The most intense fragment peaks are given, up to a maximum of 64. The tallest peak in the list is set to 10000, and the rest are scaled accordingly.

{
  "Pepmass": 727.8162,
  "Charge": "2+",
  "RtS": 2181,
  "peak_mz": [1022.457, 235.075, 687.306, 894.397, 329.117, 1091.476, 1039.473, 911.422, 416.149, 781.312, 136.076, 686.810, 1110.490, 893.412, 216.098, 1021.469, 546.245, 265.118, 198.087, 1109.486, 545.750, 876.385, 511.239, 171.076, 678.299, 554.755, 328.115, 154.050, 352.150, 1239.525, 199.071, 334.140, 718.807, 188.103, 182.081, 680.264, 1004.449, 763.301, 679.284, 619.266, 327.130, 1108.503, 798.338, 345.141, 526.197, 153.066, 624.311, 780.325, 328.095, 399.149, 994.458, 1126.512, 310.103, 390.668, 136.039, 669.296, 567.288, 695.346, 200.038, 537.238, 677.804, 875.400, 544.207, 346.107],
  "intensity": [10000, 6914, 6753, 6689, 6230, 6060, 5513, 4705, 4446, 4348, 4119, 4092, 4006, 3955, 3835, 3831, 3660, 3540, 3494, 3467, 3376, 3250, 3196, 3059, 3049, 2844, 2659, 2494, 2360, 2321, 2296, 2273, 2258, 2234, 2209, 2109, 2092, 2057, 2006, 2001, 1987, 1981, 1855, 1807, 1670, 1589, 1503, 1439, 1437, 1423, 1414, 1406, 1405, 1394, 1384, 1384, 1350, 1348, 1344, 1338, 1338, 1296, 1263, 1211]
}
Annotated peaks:
* 182.081 = y1 +Y
* 329.117 = y2 +M[+15.9949]
* 416.149 = y3 +S
* 544.207 = y4 +Q
* 1110.490 = y10
* 1239.525 = y11 +E
* 216.098 = b2 +QS
* 345.141 = b3 +E
* 798.338 = b8
* 911.422 = b9 +L
* 1039.473 = b10 +Q
* 1126.512 = b11 +S
* 265.118 = y2-CH4SO
* 352.150 = y3-CH4SO
* 526.197 = y4-H2O
* 198.087 = b2-H2O
* 199.071 = b2-NH3
* 327.130 = b3-H2O
* 328.115 = b3-NH3
* 399.149 = b4-NH3
* 679.284 = b7-H2O
* 680.264 = b7-NH3
* 780.325 = b8-H2O
* 781.312 = b8-NH3
* 390.668 = b8-H2O++
* 893.412 = b9-H2O
* 894.397 = b9-NH3
* 1021.469 = b10-H2O
* 1022.457 = b10-NH3
* 511.239 = b10-H2O++
* 1108.503 = b11-H2O
* 1109.486 = b11-NH3
* 554.755 = b11-H2O++
* 188.103 = a2
* 718.807 = parent-H2O++
* 235.075 = internal SM[+15.9949]
* 136.076 = imm(Y)
Match: QSEAGSHTLQSM[+15.9949]Y - very strong
PTMs: oxidation on M12; Formula: C59H91N17O24S; Calculated monoisotopic mass: 1453.6144 Da; Error: +2.4 ppm; Matched intensity: 66%; Backbone bonds with an ion: 7 of 12; From protein: HLA class I histocompatibility antigen, B alpha chain (HLA-B, P01889); Residues the ladder does not order: Q1-S2, A4-T8

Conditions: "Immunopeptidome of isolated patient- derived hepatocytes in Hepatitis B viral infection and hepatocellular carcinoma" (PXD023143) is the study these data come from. Taxonomy: Homo sapiens. Sample details: extract: HLA-I bound peptides (immunoprecipitation). Digestion enzyme: none used. Recorded with HCD fragmentation (instrument: Orbitrap Fusion Lumos).